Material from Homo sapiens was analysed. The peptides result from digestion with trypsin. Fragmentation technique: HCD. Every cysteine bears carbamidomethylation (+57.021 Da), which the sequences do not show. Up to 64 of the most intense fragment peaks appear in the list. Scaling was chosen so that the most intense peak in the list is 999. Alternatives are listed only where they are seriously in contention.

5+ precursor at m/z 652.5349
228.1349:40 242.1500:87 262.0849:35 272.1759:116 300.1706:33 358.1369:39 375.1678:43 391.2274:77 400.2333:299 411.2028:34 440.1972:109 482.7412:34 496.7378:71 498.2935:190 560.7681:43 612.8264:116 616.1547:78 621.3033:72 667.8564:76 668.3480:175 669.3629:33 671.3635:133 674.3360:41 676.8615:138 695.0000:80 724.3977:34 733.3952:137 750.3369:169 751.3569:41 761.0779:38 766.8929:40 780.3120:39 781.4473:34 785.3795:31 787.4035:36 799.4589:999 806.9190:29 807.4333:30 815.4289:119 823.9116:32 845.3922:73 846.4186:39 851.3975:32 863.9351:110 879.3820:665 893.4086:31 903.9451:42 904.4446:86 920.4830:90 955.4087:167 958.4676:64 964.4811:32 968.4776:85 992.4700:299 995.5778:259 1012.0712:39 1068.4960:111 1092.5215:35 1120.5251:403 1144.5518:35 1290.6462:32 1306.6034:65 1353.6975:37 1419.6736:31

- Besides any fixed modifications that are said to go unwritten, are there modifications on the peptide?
  Yes, as follows: oxidation on M14.

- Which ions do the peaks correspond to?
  {"y6": 799.4589, "y6²⁺": 400.2333, "y8 +PV": 995.5778, "y8²⁺": 498.2935, "y10²⁺ +ND": 612.8264, "y11²⁺ +Q": 676.8615, "y12²⁺ +I": 733.3952, "y13²⁺ +M(+15.99)": 806.9190, "y14²⁺ +N": 863.9351, "y15²⁺ +L": 920.4830, "b5": 621.3033, "b6 +E": 750.3369, "b7 +E": 879.3820, "b7²⁺": 440.1972, "b8 +L": 992.4700, "b8²⁺": 496.7378, "b9 +Q": 1120.5251, "b9²⁺": 560.7681, "b10 +W": 1306.6034, "b11 +L": 1419.6736, "b12²⁺ +L": 766.8929, "b13²⁺ +N": 823.9116, "y11-H2O²⁺": 667.8564, "y11-NH3²⁺": 668.3480, "y12-H2O²⁺": 724.3977, "int. LN": 228.1349, "int. LQ": 242.1500, "int. NM(+15.99)": 262.0849, "int. WL-CO": 272.1759, "int. WL": 300.1706, "int. QND": 358.1369, "int. LNM(+15.99)": 375.1678}

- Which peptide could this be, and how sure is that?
  VDRSYEELQWLLNM(+15.99)IQNDPVPYVRHK (99%)